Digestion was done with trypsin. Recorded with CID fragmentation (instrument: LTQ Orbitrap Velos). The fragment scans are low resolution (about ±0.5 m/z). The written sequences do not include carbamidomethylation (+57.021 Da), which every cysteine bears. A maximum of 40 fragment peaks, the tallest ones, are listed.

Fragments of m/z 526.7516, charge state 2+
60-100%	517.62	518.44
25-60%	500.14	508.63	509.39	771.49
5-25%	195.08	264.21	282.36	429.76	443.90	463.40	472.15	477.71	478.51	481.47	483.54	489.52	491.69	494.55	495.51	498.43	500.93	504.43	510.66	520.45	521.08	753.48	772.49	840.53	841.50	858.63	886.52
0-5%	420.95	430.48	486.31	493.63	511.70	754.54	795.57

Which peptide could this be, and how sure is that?
GHSCYR[Label:13C(6)15N(4)]PR[Label:13C(6)15N(4)] - 98%

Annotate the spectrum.
195.08: b2
264.21: b3-18
282.36: y2 or b3
420.95: y6-18(2+)
429.76: y6(2+)
489.52: y7-18(2+)
498.43: y7(2+)
517.62: parent-18(2+)
753.48: b6-18
771.49: y5 or b6
840.53: y6-18 or a7
858.63: y6

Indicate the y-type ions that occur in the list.
y6 and y7.

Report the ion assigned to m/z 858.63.
What appears at m/z 858.63 is y6, namely the last 6 residues (SCYRPR), charge 1+.

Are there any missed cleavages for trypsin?
It has none.

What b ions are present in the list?
b2.